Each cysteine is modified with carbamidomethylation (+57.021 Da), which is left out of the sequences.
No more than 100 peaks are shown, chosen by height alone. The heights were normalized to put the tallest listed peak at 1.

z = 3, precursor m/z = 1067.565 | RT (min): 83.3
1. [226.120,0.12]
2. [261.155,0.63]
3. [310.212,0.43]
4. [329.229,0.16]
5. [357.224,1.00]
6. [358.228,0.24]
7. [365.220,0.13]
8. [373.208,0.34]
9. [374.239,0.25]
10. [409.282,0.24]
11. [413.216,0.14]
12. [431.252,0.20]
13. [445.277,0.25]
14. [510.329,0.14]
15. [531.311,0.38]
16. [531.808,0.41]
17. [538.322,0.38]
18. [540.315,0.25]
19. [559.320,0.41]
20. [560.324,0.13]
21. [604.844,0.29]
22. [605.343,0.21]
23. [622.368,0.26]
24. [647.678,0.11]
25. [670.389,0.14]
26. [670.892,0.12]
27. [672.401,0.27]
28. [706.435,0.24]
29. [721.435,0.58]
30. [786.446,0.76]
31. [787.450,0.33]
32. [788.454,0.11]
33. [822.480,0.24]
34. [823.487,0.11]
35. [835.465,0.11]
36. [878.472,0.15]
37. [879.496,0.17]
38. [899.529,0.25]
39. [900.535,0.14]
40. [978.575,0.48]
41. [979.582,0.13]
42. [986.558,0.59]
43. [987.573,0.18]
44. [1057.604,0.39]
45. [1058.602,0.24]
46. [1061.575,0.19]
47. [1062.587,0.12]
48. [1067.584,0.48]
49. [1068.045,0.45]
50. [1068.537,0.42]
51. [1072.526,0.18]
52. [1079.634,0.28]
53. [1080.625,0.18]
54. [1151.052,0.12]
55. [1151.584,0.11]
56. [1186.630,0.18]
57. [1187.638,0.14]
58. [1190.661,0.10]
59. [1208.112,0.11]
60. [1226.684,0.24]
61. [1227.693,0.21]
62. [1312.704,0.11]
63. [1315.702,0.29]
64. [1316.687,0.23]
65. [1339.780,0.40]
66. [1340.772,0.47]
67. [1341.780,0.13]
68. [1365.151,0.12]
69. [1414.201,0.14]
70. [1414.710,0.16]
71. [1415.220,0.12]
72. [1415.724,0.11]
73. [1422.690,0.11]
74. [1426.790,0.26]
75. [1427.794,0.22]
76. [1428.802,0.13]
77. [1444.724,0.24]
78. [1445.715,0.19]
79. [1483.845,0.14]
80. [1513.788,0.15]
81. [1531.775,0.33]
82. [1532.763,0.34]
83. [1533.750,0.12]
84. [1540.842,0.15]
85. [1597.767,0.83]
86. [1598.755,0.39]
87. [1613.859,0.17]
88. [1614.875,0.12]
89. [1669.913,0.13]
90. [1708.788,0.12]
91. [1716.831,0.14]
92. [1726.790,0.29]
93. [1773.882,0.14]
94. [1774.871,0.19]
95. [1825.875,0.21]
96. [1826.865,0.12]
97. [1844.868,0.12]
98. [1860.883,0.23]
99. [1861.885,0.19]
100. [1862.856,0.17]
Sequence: RTVPPAVTGVTFLSGGQSEEEASINLNAINK at M+1
Reliability: fairly high
Modified residues: none; Formula: C138H227N39O48; Calculated monoisotopic mass: 3198.6521 Da; Share of listed intensity explained: 64%; Protein: Fructose-bisphosphate aldolase A (Aldoa, P05064); Protein positions: 259-289; Precursor neutral mass: 3199.673 Da (M+1 peak); Residues the ladder does not order: R1-V3, P4-A6, N30-K31
Fragment annotation:
mz,ion
261.16,y2+
329.23,a3+
357.22,b3+
358.23,b3+ iso1
365.22,internal VPPA
374.24,y3+
413.22,internal NLNA
431.25,b9-H2O++
445.28,y4+
531.31,b11-H2O++
531.81,b11-NH3++
540.32,b11++
559.32,y5+
560.32,y5+ iso1
604.84,b12-H2O++
605.34,b12-H2O++ iso1
622.37,b6+
670.39,b13++
670.89,b13++ iso1
672.40,y6+
721.44,b7+
786.45,y7+
787.45,y7+ iso1
788.45,y7+ iso2
822.48,b8+
823.49,b8+ iso1
878.47,b18++
879.50,b9+
899.53,y8+
900.54,y8+ iso1
978.58,b10+
979.58,b10+ iso1
986.56,y9+
1057.60,y10+
1058.60,y10+ iso1
1079.63,b11+
1151.05,b23++
1186.63,y11+
1187.64,y11+ iso1
1226.68,b12+
1227.69,b12+ iso1
1315.70,y12+
1339.78,b13+
1340.77,b13+ iso1
1341.78,b13+ iso2
1426.79,b14+
1427.79,b14+ iso1
1428.80,b14+ iso2
1444.72,y13+
1445.72,y13+ iso1
1483.85,b15+
1513.79,y30-NH3++
1531.78,y14+
1540.84,b16+
1716.83,y16+
1773.88,y17+
1774.87,y17+ iso1
1860.88,y18+
1861.89,y18+ iso1

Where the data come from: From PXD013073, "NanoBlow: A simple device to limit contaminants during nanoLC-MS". The sample was obtained from Mus musculus. Sample conditions: material: brain tryptic digest; dose: 100 ng peptide injected. Protease for the digest: trypsin. Run on Q Exactive, fragmented with HCD.